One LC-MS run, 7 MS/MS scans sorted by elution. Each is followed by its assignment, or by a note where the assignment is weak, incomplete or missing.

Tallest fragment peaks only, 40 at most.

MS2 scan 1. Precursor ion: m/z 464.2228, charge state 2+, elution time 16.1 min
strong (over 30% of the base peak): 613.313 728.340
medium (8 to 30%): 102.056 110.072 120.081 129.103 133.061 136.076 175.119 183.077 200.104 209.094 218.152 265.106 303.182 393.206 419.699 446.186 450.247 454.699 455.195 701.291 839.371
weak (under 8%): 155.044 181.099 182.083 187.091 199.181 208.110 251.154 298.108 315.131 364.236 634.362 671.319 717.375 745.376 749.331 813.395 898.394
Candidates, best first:
1) AQDYFQR (probable)
Calculated mass: 926.4246 Da; Intensity explained: 53%; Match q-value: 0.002; Order taken from the database: A1-Q2
Fragment matches:
175.12,y1
303.18,y2
450.25,y3
613.31,y4
728.34,y5
200.10,b2
315.13,b3
839.37,y6-NH3
419.70,y6-H2O^2
183.08,b2-NH3
298.11,b3-NH3
120.08,imm. F
136.08,imm. Y

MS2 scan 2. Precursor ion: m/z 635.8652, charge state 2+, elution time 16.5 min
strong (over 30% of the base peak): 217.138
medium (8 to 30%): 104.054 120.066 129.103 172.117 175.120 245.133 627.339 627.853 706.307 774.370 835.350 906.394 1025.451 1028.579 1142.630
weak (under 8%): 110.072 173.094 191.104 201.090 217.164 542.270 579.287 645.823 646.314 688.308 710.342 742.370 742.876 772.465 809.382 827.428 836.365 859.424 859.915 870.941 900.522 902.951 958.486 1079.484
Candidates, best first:
1) KNQQEELILR (probable)
Calculated mass: 1269.7041 Da; Intensity explained: 14%; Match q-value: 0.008; Order taken from the database: E5-L9
Fragment matches:
175.12,y1
772.47,y6
900.52,y7
1028.58,y8
1142.63,y9
627.34,precursor-NH3^2

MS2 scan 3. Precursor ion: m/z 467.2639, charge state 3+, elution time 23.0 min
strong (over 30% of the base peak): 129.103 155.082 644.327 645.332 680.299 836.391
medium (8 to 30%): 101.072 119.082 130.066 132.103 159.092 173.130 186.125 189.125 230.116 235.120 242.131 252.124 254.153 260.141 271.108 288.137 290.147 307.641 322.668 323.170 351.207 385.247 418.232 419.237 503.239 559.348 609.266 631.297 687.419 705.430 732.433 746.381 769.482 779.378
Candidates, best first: unidentified

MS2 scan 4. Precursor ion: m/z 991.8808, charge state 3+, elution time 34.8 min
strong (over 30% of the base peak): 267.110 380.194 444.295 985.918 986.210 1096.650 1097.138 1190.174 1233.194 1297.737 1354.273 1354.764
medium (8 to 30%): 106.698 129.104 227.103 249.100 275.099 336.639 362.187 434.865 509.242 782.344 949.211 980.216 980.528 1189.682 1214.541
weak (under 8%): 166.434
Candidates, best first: no confident match

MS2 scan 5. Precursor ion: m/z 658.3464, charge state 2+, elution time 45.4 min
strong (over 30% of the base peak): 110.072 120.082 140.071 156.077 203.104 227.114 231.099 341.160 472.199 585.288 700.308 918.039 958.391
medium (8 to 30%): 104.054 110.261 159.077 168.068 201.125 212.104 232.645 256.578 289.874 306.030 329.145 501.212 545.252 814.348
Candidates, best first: none found

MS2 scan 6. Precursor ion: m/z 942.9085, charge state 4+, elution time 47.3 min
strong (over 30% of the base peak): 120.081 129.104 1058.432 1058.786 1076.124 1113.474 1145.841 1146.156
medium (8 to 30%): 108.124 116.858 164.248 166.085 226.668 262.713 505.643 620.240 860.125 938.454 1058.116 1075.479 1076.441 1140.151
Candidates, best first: no confident match

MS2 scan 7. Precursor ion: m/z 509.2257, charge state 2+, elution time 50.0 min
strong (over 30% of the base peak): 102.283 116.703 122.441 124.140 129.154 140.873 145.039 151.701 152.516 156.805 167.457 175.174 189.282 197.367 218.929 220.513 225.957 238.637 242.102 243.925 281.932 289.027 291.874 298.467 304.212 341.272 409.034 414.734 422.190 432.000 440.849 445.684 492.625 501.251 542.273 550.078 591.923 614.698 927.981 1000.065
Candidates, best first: unassigned

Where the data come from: Origin (species): Desulfofundulus sp. TPOSR. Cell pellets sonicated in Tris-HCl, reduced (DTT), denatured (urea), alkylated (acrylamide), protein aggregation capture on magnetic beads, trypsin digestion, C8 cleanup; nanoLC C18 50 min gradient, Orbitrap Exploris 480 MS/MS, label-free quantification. Experimental condition: strain: TPOSR (DSM 110707); genome: GCF_011393055.1; material: cells; treatment: methanol (20 mM) as electron donor; time: mid-exponential phase. Peptides were generated by digestion with trypsin. How were the spectra acquired? On Orbitrap Exploris 480, using HCD.